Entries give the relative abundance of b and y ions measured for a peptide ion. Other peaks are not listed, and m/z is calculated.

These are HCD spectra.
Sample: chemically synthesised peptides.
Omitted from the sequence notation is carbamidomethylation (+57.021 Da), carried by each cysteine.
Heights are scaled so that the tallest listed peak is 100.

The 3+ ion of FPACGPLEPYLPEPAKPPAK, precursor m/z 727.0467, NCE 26
-----
147.113;3 y1
245.128;2 b2
316.166;2 b3
354.724;25 y7++
412.255;29 y4
419.245;2 y8++
467.771;70 y9++
476.196;2 b4
524.313;15 y10++
533.218;2 b5
540.350;2 y5
611.388;2 y6
654.372;9 y12++
708.440;67 y7
718.893;2 y13++
743.354;7 b7
837.483;6 y8
852.472;3 y16++
872.397;62 b8
884.442;1 b16++
932.487;2 y17++
932.969;1 b17++
934.536;100 y9
968.006;3 y18++
969.450;3 b9
1017.014;2 b19++
1047.620;5 y10
1132.513;51 b10
1245.597;34 b11
1307.736;2 y12
1471.693;3 b13
-----

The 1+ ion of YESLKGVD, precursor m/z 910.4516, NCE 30
-----
293.113;70 b2
380.145;100 b3
418.230;97 y4
493.229;20 b4
531.314;15 y5
618.346;20 y6
621.324;15 b5
678.346;54 b6
777.414;46 b7
-----

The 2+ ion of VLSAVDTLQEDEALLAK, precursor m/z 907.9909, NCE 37
-----
147.113;25 y1
213.160;100 b2
218.150;48 y2
300.192;47 b3
331.234;49 y3
371.229;32 b4
444.318;39 y4
470.297;7 b5
515.355;33 y5
585.324;3 b6
644.398;22 y6
759.425;20 y7
888.467;27 y8
1016.526;26 y9
1129.610;18 y10
1230.658;12 y11
1345.685;23 y12
1444.753;5 y13
1515.790;2 y14
1602.822;5 y15
-----

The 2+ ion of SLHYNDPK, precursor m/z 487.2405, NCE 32
-----
147.113;19 y1
201.123;2 b2
244.166;100 y2
338.182;30 b3
387.182;4 y6++
473.235;3 y4
501.246;6 b4
615.289;3 b5
636.299;7 y5
730.315;30 b6
773.358;6 y6
-----

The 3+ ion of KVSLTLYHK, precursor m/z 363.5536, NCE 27
-----
142.589;2 y2++
147.113;11 y1
224.121;12 y3++
228.171;9 b2
265.171;2 b5++
280.663;13 y4++
284.172;62 y2
315.203;21 b3
331.187;8 y5++
387.729;4 y6++
428.287;36 b4
431.245;10 y7++
447.235;100 y3
471.774;4 b8++
480.779;12 y8++
529.334;17 b5
560.319;62 y4
642.419;3 b6
661.367;39 y5
774.451;8 y6
861.483;12 y7
-----

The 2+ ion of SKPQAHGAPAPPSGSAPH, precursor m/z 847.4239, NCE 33
-----
156.077;29 y1
216.134;4 b2
253.130;100 y2
324.167;7 y3
411.199;4 y4
468.220;6 y5
473.249;2 b10++
512.283;5 b5
521.775;3 b11++
555.252;4 y6
591.786;4 y13++
627.305;2 y14++
642.328;1 b14++
649.342;15 b6
652.305;9 y7
685.844;3 b15++
706.363;6 b7
721.363;5 b16++
739.860;51 y16++
749.358;64 y8
769.889;1 b17++
777.400;25 b8
803.908;1 y17++
820.395;3 y9
874.453;2 b9
917.448;33 y10
945.490;24 b10
988.485;5 y11
1042.543;3 b11
1045.506;16 y12
1182.565;12 y13
1253.602;4 y14
1283.649;1 b14
1370.681;3 b15
1441.718;18 b16
1478.714;2 y16
-----

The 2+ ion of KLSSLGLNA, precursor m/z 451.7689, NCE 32
-----
204.098;38 y2
242.186;7 b2
265.171;1 b5++
293.682;2 b6++
317.182;3 y3
329.218;7 b3
416.250;9 b4
529.334;15 b5
586.356;100 b6
699.440;48 b7
813.483;9 b8
-----

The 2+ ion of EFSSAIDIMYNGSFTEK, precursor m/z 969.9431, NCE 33
-----
147.113;34 y1
277.118;35 b2
364.150;14 b3
377.203;18 y3
522.219;20 b5
524.271;42 y4
611.304;34 y5
668.325;55 y6
750.330;14 b7
782.368;71 y7
945.431;76 y8
1076.472;100 y9
1189.556;43 y10
1304.583;88 y11
1417.667;33 y12
-----

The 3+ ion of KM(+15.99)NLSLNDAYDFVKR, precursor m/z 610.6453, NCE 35
-----
175.119;42 y1
275.179;15 y4++
276.138;5 b2
295.652;6 b5++
303.214;18 y2
332.692;14 y5++
390.181;5 b3
402.282;24 y3
409.215;4 b7++
414.224;23 y6++
449.743;13 y7++
466.729;18 b8++
502.247;2 b9++
503.265;21 b4
507.256;7 y8++
549.351;71 y4
564.278;7 y9++
590.297;37 b5
620.820;3 y10++
664.378;100 y5
703.381;24 b6
720.878;2 y12++
777.899;2 y13++
817.424;7 b7
827.441;81 y6
851.417;4 y14++
898.478;31 y7
932.451;16 b8
1003.488;7 b9
1013.505;19 y8
1127.548;13 y9
1240.632;2 y10
1281.578;1 b11
1327.664;4 y11
-----